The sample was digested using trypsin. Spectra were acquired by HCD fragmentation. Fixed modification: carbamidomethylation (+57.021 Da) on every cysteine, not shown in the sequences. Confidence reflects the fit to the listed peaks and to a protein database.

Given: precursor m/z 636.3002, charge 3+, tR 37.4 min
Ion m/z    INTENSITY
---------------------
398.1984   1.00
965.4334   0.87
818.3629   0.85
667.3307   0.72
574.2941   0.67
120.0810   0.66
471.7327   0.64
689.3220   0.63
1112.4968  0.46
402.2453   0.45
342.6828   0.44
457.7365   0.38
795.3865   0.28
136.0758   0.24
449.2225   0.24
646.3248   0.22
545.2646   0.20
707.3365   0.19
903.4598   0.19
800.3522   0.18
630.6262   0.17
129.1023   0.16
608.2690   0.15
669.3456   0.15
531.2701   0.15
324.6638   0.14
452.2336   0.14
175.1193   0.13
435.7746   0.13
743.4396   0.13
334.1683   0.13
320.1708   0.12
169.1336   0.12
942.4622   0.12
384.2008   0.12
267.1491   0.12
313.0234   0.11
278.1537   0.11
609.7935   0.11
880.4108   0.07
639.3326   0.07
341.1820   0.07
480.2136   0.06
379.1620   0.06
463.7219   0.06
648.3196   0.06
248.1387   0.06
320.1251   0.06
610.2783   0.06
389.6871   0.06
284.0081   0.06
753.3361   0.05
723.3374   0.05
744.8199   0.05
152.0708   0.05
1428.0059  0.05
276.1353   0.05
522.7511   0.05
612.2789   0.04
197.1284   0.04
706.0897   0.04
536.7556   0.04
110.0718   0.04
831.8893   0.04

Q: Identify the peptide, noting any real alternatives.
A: FPREHQFFEDGDVQR
Estimated confidence: 0.99

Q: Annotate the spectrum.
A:
- Imm-H, 110.0718
- Imm-F, 120.0810
- y1, 175.1193
- internal QF-28, 248.1387
- internal QF, 276.1353
- b5^2, 334.1683
- b3-17, 384.2008
- b6-17^2, 389.6871
- b6^2, 398.1984
- y3, 402.2453
- b7^2, 471.7327
- b8-17^2, 536.7556
- b8^2, 545.2646
- y5, 574.2941
- b9^2, 609.7935
- parent-17^3, 630.6262
- a5, 639.3326
- internal PREHQ, 648.3196
- b5, 667.3307
- y6, 689.3220
- b12-17^2, 744.8199
- b6, 795.3865
- y7-18, 800.3522
- y7, 818.3629
- y13^2, 831.8893
- y14^2, 880.4108
- b7, 942.4622
- y8, 965.4334
- y9, 1112.4968